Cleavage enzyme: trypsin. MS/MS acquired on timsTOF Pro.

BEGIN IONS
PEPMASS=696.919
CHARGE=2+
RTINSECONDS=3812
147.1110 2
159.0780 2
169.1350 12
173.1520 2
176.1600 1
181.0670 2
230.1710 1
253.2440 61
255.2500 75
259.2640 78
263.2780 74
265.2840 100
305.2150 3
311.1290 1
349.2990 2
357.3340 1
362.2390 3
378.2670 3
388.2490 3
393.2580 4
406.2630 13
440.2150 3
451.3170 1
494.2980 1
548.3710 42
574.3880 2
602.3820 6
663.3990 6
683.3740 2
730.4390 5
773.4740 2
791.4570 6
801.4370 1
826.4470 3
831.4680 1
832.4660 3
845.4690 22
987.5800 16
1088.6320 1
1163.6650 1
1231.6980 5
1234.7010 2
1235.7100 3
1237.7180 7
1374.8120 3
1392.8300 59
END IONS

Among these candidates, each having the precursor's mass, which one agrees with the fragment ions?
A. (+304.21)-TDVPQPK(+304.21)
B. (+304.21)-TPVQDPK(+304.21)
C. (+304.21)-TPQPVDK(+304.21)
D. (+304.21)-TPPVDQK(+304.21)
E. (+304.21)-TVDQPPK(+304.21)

B
Number of matched b and y ions: 7 for A, 10 for B, 4 for C, 4 for D and 7 for E.

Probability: 98%
Fragment ions: {"y1": 451.3170, "y2": 548.3710, "y3": 663.3990, "y4": 791.4570, "y6": 987.5800, "y6++": 494.2980, "b1": 406.2630, "b3": 602.3820, "b4": 730.4390, "b5": 845.4690, "a1": 378.2670, "a3": 574.3880, "p": 1392.8300, "cleaved tag": 305.2150}